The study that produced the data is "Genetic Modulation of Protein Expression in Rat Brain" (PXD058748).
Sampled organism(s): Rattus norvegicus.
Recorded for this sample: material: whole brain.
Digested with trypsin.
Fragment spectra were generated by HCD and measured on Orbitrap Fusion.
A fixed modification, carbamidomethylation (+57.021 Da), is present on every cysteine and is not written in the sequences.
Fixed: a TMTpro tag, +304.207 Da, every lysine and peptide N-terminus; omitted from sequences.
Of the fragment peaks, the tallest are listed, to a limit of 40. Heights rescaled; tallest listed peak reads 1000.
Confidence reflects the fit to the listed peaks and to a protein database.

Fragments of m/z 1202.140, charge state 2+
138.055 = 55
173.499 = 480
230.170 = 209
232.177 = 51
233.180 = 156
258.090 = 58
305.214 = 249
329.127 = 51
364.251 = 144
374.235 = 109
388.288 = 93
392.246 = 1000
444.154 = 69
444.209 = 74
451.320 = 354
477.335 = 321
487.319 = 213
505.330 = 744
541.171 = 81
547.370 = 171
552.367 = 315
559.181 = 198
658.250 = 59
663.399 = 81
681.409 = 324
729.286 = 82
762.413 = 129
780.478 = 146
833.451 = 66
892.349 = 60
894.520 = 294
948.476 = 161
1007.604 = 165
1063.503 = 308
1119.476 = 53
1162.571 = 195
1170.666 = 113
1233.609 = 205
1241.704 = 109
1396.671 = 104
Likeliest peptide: SLPCADDVAYINVETK
Probability: 99%
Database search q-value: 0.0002
Protein: GSK3B-interacting protein (Gskip, Q5PPI3)
Location: 56-71
Taxon: Rattus norvegicus
Precursor neutral mass: 2402.265 Da
Explained peaks:
258.090	internal PC
305.214	whole tag
329.127	internal PCA
364.251	a1
392.246	b1
444.154	internal PCAD
444.209	internal NVET
451.320	y1
477.335	a2
487.319	b2-H2O
505.330	b2
552.367	y2
559.181	internal PCADD
658.250	internal PCADDV
663.399	y3-H2O
681.409	y3
762.413	b4
780.478	y4
833.451	b5
894.520	y5
948.476	b6
1007.604	y6
1063.503	b7
1162.571	b8
1170.666	y7
1233.609	b9
1241.704	y8
1396.671	b10